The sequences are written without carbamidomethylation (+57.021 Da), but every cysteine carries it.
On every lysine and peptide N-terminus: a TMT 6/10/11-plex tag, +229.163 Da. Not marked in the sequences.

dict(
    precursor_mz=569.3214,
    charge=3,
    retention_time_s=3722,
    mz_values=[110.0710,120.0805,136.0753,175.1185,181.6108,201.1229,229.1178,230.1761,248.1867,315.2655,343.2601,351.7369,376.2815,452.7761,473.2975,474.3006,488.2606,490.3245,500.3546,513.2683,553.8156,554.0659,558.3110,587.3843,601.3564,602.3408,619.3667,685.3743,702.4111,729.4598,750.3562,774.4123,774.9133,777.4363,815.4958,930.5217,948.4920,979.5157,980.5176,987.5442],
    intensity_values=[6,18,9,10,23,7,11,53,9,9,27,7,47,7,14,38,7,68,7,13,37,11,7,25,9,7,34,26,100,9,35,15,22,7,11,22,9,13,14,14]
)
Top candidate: EEFDVQTQVLLR - 90%
Theoretical neutral mass: 1704.9249 Da | Precursor mass error: +10.2 ppm | Cleavages seen: 4 of 11 | Protein's organism: Escherichia coli | Precursor neutral mass: 1704.942 Da
Ion assignments: y1 175.12, y4 500.35, y6 729.46, b4 750.36, imm. F 120.08

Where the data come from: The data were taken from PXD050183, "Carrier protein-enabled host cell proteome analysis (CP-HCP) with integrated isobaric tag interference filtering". Sample organism: Escherichia coli. Conditions of this sample: strain: DH5-alpha; material: cell lysate digest; medium: LB broth. Cleavage enzyme: trypsin. How were the spectra acquired? On Orbitrap Fusion, using HCD.